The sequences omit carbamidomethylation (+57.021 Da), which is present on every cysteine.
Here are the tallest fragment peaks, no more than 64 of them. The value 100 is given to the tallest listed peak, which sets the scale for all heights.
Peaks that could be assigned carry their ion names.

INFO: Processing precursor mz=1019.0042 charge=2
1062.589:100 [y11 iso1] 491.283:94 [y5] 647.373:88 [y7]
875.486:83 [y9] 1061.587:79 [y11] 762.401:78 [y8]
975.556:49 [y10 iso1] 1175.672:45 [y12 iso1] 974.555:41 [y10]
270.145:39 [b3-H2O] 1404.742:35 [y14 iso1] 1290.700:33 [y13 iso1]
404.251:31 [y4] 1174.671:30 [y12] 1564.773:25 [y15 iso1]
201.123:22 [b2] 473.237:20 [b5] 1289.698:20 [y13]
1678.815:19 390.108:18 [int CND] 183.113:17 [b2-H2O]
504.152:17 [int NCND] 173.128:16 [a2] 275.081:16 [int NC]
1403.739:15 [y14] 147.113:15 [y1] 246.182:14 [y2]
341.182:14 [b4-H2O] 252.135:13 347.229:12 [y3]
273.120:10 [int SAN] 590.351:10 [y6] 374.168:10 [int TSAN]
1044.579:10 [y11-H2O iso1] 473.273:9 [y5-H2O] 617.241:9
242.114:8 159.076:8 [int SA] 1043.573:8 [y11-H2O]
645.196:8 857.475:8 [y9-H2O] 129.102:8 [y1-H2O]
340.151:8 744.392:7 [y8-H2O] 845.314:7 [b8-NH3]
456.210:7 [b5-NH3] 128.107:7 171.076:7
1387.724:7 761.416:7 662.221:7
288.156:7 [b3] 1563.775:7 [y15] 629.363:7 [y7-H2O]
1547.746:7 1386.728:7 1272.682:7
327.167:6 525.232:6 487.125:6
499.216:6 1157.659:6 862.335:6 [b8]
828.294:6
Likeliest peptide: VTSANCNDLSVIDGVSGTVK at M+1
Est. probability: 90%
Share of listed intensity explained: 88%
Bonds covered: 17 of 19
Order not shown by the fragments: V1-T2, A4-N5

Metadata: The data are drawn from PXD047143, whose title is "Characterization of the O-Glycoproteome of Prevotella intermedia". This one is from Prevotella intermedia ATCC 25611 = DSM 20706. The sample: strain: ATCC 25611. Proteolysis was carried out with trypsin. Run on Orbitrap Fusion Lumos.